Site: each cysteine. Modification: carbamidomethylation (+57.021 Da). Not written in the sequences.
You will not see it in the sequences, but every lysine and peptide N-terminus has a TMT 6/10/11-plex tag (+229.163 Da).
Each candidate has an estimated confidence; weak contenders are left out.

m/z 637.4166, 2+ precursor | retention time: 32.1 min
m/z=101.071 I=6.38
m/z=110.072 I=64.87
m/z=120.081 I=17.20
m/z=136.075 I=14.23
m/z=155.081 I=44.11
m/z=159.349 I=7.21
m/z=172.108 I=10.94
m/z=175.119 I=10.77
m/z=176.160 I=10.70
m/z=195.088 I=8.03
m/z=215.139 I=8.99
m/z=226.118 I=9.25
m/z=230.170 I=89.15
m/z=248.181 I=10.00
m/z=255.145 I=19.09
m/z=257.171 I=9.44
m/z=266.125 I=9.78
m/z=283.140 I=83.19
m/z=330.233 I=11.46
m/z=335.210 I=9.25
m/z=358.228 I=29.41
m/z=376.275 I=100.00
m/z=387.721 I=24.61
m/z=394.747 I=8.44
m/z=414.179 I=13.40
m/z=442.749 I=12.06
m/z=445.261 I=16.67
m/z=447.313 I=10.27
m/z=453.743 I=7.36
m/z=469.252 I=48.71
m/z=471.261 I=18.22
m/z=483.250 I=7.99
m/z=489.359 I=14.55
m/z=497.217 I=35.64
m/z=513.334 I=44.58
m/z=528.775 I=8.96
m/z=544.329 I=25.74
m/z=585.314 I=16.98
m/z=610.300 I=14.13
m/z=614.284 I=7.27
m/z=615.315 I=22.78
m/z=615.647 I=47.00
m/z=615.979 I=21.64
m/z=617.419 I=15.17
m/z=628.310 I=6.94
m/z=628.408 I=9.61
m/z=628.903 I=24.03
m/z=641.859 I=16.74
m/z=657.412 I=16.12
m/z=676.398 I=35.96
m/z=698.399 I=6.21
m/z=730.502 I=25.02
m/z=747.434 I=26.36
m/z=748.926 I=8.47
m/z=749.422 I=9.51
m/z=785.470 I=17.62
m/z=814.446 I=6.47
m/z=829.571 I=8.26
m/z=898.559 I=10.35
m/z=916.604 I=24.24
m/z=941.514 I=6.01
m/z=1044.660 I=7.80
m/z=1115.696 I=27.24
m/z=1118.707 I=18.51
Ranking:
  QSVIQIK [99%]
Modified residues: only the fixed ones | Mass error: +1.2 ppm | Explained intensity: 33% | Cleavages seen: 6 of 6 | From protein: Translation initiation factor IF-3 (infC, A0A6P1ZKN5) | Location: 84-90 | Observed mass: 1272.819 Da | Order not fixed by the main ion series: none
Fragment ions: 101.071 (imm. Q) | 230.170 (whole tag) | 330.233 (a(1)) | 358.228 (b(1)) | 376.275 (y(1)) | 445.261 (b(2)) | 489.359 (y(2)) | 544.329 (b(3)) | 617.419 (y(3)) | 628.408 (p-H2O 2+) | 628.903 (p-NH3 2+) | 657.412 (b(4)) | 730.502 (y(4)) | 785.470 (b(5)) | 829.571 (y(5)) | 898.559 (b(6)) | 916.604 (y(6))

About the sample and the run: The sample derives from Oceanidesulfovibrio marinus. Sample conditions: run type: fraction series; strain: CS1; material: cells. Proteolysis was carried out with trypsin. Precursors were fragmented using HCD; instrument: Q Exactive Plus.